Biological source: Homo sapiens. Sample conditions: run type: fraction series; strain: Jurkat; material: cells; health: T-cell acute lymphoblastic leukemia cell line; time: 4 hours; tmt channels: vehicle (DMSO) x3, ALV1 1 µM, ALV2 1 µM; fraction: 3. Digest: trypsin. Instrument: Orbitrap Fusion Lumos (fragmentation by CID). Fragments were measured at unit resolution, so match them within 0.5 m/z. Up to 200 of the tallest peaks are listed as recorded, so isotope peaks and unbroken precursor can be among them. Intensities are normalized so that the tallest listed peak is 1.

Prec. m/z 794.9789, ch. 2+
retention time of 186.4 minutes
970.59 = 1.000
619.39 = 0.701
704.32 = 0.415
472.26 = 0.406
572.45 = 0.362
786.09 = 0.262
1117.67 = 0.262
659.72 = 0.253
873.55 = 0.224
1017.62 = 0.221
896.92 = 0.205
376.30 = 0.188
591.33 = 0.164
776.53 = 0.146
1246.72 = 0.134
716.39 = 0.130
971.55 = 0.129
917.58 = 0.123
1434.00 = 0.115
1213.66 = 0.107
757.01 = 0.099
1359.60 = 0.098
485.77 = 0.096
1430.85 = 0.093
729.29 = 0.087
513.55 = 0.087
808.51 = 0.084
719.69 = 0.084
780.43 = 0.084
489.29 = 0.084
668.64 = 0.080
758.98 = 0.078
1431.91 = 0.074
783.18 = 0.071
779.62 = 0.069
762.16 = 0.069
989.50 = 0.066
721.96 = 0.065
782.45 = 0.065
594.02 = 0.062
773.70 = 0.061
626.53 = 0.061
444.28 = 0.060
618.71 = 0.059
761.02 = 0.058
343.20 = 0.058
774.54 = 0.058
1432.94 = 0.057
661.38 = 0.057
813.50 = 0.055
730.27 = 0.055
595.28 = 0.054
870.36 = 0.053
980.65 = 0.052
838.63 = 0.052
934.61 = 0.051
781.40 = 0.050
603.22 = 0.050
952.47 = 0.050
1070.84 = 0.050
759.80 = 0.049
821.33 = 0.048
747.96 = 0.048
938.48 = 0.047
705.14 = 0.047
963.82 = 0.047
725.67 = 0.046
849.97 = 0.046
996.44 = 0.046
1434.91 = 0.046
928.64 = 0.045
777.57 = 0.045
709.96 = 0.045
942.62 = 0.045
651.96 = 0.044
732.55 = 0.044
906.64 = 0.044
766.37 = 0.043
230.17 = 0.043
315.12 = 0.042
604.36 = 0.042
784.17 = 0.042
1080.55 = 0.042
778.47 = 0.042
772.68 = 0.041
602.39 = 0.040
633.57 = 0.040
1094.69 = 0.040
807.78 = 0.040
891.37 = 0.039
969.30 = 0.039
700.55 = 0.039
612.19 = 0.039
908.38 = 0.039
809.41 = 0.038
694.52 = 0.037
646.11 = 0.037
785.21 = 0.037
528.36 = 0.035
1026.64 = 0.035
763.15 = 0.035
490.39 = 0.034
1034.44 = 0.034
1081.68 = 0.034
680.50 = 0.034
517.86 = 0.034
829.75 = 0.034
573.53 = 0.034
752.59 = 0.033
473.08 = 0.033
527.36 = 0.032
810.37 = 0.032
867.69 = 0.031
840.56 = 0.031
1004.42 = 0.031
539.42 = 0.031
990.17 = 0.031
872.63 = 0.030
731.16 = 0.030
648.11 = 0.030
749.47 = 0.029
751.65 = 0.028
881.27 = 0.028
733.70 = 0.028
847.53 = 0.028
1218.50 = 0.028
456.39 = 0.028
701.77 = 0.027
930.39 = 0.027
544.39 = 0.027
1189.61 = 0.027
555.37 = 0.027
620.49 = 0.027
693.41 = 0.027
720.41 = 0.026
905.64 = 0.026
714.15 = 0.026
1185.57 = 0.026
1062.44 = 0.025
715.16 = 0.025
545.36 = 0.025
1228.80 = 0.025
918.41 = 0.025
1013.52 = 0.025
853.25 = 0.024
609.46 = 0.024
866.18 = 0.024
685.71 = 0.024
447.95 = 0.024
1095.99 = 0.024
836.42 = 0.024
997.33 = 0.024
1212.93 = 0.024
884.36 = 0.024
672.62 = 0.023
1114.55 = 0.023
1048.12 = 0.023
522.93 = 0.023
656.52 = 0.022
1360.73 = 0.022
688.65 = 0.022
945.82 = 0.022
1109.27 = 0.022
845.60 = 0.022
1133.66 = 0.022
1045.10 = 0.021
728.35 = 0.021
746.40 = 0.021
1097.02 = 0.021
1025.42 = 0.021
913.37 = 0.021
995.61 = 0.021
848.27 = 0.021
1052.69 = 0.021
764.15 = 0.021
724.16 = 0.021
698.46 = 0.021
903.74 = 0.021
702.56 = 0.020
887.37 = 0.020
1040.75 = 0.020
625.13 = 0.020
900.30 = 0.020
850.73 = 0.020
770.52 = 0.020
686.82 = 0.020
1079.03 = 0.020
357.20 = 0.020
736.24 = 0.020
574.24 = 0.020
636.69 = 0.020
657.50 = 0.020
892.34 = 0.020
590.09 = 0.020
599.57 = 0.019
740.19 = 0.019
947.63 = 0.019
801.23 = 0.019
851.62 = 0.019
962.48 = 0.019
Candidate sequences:
- (tmt)-LEFPPGFPVK(tmt) (very high, 99%)
Mods: a TMT 6/10/11-plex tag on the N-terminus and a TMT 6/10/11-plex tag on K10 | Chemical formula: C73[13C]8H123N13[15N]2O17 | Calculated mass: 1587.9430 Da | Error: +0.1 ppm | Intensity explained: 39% | Bonds covered: 8 of 9 | Protein match: Ankyrin repeat domain-containing protein 13A (ANKRD13A, Q8IZ07) | Location: 401-410 | Organism: Homo sapiens | Order not shown by the fragments: G6-F7
Fragment assignments:
376.30  y1 +K(tmt)
572.45  y3 +PV
776.53  y5 +GF
873.55  y6 +P
970.59  y7 +P
485.77  y7++
1117.67  y8 +F
1246.72  y9 +E
343.20  b1 +(tmt)-L
472.26  b2 +E
619.39  b3 +F
716.39  b4 +P
813.50  b5 +P
1017.62  b7 +GF
1114.55  b8 +P
1213.66  b9 +V
698.46  b4-H2O
444.28  a2
591.33  a3
786.09  p-H2O++
473.08  b2 13C
573.53  y3 13C
620.49  b3 13C
777.57  y5 13C
971.55  y7 13C